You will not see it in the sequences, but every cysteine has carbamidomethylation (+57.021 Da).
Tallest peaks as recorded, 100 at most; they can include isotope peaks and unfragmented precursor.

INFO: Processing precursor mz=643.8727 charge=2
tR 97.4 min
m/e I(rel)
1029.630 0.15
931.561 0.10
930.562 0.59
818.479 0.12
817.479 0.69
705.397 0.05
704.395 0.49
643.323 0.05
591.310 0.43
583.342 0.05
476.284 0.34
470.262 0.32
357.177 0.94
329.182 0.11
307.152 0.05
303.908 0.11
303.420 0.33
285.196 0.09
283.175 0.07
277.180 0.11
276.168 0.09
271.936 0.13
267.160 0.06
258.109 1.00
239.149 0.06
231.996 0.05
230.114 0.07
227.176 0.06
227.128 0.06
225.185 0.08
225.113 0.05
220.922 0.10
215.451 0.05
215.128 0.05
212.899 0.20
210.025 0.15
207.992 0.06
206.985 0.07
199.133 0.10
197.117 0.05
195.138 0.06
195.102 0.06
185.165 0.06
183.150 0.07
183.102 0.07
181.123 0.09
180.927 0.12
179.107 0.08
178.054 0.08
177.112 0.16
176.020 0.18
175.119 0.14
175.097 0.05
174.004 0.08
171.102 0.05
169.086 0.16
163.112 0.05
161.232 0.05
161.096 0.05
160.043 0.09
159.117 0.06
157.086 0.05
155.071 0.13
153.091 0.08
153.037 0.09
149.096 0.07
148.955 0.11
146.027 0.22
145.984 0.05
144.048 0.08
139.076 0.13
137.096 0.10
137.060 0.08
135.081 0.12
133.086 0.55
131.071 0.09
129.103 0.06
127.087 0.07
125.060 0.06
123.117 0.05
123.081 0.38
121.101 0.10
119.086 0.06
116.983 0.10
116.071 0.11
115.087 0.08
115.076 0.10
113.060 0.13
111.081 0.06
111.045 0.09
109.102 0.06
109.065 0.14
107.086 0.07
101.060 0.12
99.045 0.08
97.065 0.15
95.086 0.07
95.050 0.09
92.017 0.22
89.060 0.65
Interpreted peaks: 175.119: y1; 230.114: a2; 258.109: b2; 276.168: y2; 329.182: a3; 357.177: b3; 470.262: b4; 476.284: y4; 583.342: b5; 591.310: y5; 704.395: y6; 705.397: y6 isotope; 817.479: y7; 818.479: y7 isotope; 930.562: y8; 931.561: y8 isotope; 1029.630: y9
Top hit: [Carbamyl]-DVVILLDSITR (confidence 0.85); alternatively other (confidence 0.15)
Mods: carbamylation on the N-terminus | Elemental formula: C56H99N15O19 | Monoisotopic mass: 1285.7242 Da | Bonds covered: 8 of 10 | From protein: Transcription termination factor Rho (rho, A0A0S4KMY4) | Protein positions: 264-274 | Protein's organism: Candidatus Nitrospira

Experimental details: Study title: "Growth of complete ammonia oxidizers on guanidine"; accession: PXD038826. Sampled organism(s): Candidatus Nitrospira inopinata. Digestion was done with trypsin. Spectra from Q Exactive HF, fragmentation method HCD.